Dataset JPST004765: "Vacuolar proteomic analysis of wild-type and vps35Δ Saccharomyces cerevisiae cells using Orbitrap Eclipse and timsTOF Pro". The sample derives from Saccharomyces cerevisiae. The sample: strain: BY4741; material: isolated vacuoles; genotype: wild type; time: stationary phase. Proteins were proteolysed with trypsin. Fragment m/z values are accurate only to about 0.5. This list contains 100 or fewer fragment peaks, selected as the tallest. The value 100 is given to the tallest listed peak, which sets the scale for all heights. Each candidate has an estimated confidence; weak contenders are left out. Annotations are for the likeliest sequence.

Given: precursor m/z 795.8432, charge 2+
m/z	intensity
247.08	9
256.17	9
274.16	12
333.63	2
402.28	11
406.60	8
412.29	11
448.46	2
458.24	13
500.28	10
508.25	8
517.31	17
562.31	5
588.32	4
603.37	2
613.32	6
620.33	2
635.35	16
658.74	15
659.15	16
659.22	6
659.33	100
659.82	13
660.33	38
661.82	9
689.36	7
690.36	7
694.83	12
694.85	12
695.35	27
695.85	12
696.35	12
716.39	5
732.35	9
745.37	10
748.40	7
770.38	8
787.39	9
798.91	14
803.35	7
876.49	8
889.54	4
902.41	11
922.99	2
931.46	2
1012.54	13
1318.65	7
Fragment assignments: 402.28: y3; 517.31: y4; 689.36: y6; 659.33: y13^2; 694.85: y14^2; 274.16: b3; 458.24: b5; 902.41: b10; 500.28: y4-NH3; 256.17: b3-H2O; 803.35: a9
Potential peptides:
  MAAPSSDGNAGDDNLR (90%)
Calculated monoisotopic mass: 1589.6740 Da; Intensity explained: 38%; Protein's organism: Saccharomyces cerevisiae; Order not fixed by the main ion series: M1-A2, P4-S5, S6-A10, G11-D12, N14-R16